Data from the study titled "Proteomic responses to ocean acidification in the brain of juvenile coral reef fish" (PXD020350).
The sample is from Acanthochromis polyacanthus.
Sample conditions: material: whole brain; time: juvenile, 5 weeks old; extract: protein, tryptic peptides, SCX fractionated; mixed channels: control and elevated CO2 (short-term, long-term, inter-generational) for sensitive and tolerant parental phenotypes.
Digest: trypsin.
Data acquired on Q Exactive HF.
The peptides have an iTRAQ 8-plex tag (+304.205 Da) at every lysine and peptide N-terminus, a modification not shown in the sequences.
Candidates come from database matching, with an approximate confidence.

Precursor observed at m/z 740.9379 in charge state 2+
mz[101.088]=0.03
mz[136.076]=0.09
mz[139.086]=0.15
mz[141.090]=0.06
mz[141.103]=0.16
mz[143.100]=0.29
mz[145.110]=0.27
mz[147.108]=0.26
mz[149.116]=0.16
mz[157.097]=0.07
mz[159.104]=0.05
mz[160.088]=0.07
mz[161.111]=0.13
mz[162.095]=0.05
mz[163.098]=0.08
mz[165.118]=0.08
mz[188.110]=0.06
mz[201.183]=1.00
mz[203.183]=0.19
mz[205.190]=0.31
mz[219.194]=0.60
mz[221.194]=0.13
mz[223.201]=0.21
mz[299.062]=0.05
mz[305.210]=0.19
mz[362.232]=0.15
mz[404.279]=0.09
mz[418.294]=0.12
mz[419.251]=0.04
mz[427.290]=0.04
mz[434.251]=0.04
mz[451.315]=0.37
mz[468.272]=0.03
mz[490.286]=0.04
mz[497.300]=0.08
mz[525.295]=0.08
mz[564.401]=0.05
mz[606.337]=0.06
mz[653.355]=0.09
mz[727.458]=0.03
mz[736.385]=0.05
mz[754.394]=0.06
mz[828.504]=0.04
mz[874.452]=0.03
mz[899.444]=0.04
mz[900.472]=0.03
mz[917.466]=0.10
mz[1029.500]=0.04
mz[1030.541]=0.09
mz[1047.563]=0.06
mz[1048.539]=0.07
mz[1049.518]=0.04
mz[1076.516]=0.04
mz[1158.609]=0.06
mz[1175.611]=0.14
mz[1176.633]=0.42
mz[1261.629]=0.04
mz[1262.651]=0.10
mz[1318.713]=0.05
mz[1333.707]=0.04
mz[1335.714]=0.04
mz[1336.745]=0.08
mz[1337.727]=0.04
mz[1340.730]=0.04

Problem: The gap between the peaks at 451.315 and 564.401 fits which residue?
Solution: Subtraction gives 113.086, which matches the residue mass of leucine or isoleucine (L/I) (113.084).

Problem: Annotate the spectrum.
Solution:
m/z 451.315: y1+
m/z 564.401: y2+
m/z 727.458: y3+
m/z 828.504: y4+
m/z 362.232: b1+
m/z 525.295: b2+
m/z 653.355: b3+
m/z 754.394: b4+
m/z 917.466: b5+
m/z 1030.541: b6+
m/z 736.385: b4-H2O+
m/z 899.444: b5-H2O+
m/z 497.300: a2+
m/z 136.076: immonium Y
m/z 305.210: tag ion

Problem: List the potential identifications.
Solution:
1) GYQTYIK (highly likely, 90%)

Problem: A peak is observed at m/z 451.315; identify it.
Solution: The signal at m/z 451.315 is annotated y1+: the last residue (K), charge 1+.